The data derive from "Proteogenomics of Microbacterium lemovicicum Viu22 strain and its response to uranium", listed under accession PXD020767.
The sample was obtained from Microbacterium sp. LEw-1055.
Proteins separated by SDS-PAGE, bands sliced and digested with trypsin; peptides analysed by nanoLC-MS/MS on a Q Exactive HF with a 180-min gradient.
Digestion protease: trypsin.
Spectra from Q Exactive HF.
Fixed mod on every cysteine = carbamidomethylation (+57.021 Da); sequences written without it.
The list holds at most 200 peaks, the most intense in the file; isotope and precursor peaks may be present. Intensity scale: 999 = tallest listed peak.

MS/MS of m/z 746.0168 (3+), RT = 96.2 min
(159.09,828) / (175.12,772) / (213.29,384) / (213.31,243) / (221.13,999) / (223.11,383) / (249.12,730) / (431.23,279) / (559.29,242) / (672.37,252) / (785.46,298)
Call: TFMPTAQDEDWELLQAGQR (high)
Modifications: none; Precursor error: +0.9 ppm; Cleavages seen: 6 of 18; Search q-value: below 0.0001; Observed mass: 2235.029 Da
Assignments: imm. W 159.09 | y1 175.12 | a2 221.13 | b2 249.12 | y4 431.23 | y5 559.29 | y6 672.37 | y7 785.46